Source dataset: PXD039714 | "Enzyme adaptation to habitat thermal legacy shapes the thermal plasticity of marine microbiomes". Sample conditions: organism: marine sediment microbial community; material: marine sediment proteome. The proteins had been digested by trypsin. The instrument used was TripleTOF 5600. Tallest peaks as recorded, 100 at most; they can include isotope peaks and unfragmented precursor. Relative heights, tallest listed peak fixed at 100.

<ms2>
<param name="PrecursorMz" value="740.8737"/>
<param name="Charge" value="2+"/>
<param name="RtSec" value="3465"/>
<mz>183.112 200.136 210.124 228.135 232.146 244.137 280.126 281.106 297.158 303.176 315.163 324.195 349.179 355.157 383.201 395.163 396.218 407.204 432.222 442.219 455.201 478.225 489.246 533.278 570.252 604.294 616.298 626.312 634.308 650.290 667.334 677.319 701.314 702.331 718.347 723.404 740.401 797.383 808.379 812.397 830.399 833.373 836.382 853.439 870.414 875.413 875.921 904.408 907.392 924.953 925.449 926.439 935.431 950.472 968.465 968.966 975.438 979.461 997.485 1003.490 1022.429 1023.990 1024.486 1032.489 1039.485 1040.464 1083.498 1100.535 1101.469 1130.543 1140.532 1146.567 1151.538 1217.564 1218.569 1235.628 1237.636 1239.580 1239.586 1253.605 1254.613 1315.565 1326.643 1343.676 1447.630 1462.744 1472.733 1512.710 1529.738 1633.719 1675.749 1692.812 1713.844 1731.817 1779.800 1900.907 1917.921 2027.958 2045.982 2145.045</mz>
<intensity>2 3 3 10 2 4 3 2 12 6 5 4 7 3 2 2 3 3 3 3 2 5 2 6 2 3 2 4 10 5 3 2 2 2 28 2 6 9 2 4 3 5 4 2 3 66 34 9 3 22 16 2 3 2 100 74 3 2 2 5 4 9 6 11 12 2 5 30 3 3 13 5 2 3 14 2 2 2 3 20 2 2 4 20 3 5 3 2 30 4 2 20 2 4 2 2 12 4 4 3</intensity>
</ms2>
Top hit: QVLTNQYGVESSR, probability 0.99
Elemental formula: C62H101N19O23 | Error: +0.7 ppm | Explained intensity: 13% | Backbone bonds with an ion: 7 of 12 | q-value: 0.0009 | Neutral mass: 1479.733 Da | Order not fixed by the main ion series: Q1-V2, N5-Q6, G8-V9, S11-R13
Labelled peaks: y11+ 1253.605, y10+ 1140.532, y9+ 1039.485, y6+ 634.308, b2+ 228.135, y7+ 797.383, y3+ 349.179, y4+ 478.225, y2-H2O+ 244.137, b3-NH3+ 324.195, b6-NH3+ 667.334, a2+ 200.136, b7-NH3+ 830.399, b2-H2O+ 210.124, y6-H2O+ 616.298, y11+ iso1 1254.613